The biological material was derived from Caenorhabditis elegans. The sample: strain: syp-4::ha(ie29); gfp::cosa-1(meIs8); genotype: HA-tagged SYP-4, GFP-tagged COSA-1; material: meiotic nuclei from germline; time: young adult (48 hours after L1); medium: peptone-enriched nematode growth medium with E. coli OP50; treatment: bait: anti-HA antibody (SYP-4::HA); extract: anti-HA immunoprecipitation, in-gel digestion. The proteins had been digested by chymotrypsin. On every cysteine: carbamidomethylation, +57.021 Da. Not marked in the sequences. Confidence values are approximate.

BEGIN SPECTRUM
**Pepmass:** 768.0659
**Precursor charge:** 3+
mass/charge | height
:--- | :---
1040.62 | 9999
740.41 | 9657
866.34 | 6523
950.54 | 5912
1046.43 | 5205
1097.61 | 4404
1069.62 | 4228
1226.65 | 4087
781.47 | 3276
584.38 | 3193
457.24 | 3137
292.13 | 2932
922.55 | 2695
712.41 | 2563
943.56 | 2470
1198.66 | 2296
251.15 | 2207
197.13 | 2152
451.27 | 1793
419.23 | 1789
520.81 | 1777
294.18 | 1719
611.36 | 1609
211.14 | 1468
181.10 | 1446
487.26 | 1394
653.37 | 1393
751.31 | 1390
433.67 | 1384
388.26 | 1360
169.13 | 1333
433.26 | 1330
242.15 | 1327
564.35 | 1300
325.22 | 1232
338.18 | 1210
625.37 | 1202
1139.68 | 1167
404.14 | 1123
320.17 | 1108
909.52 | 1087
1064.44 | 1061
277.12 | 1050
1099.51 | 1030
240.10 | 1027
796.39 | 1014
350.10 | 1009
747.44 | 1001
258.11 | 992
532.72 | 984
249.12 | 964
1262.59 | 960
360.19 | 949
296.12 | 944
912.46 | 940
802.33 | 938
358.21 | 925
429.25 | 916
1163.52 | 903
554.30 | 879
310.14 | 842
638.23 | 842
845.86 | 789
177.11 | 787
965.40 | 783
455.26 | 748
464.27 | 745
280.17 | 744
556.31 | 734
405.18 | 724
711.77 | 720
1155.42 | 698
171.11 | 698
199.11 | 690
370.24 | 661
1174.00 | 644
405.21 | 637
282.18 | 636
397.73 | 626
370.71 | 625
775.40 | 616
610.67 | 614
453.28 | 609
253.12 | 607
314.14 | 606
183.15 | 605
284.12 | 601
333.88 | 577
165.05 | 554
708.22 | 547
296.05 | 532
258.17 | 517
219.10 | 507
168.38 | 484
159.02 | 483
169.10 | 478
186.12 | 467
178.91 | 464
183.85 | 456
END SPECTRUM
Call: SM(+15.99)DKCIDPTVVPPVYPVKQL (near certain)
Chemical formula: C103H168N24O31S2; Theoretical neutral mass: 2301.1749 Da; Backbone bonds with an ion: 11 of 19; Measured neutral mass: 2301.176 Da; Specificity: one end was not made by the enzyme
Fragment ions:
388.26: y3
584.38: y5
747.44: y6
943.56: y8
1040.62: y9
520.81: y9++
1139.68: y10
350.10: b3
638.23: b5
751.31: b6
866.34: b7
433.67: b7++
1064.44: b9
532.72: b9++
1163.52: b10
1262.59: b11
242.15: y2-H2O
370.24: y3-H2O
611.36: y11-NH3++
1046.43: b9-H2O
1099.51: b10-CH4SO
294.18: VPP internal
296.12: DPT-H2O internal
314.14: DPT internal
325.22: PVK internal
360.19: PVY internal
453.28: PVKQ internal
457.24: PPVY internal
554.30: PPVYP internal
556.31: PVYPV internal
653.37: PPVYPV internal